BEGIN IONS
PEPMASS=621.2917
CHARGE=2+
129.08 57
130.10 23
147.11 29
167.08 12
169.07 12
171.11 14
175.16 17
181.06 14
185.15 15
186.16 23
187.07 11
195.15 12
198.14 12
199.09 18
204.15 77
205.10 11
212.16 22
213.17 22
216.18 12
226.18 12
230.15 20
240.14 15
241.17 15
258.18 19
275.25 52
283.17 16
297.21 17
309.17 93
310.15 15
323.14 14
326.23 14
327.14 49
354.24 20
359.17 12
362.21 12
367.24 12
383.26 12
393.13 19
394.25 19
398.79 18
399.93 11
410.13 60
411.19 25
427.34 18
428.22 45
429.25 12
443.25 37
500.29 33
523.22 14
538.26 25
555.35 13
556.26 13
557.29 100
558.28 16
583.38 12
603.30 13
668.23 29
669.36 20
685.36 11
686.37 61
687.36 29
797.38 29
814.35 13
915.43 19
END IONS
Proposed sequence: [Ammonia-loss]-QSQTQEGGPAAGK, 99%
Mods: ammonia loss on the N-terminus; Calculated mass: 1240.5684 Da; Precursor error: +0.4 ppm; Explained intensity: 63%; Bond coverage: 10 of 12; Species: Mus musculus
Fragment annotation: 147.11 = y1 | 204.15 = y2 | 275.25 = y3 | 443.25 = y5 | 500.29 = y6 | 557.29 = y7 | 686.37 = y8 | 814.35 = y9 | 915.43 = y10 | 199.09 = b2 | 327.14 = b3 | 428.22 = b4 | 556.26 = b5 | 685.36 = b6 | 129.08 = y1-H2O | 186.16 = y2-H2O | 258.18 = y3-NH3 | 797.38 = y9-NH3 | 181.06 = b2-H2O | 309.17 = b3-H2O | 410.13 = b4-H2O | 538.26 = b5-H2O | 668.23 = b6-NH3 | 171.11 = a2 | 429.25 = b4 M+1 | 558.28 = y7 M+1 | 687.36 = y8 M+1

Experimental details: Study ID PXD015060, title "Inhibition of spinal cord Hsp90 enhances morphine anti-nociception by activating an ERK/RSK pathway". The material is from Mus musculus. Acquisition was done on Orbitrap Fusion Lumos. Low-resolution MS/MS; allow 0.5 m/z on fragment masses.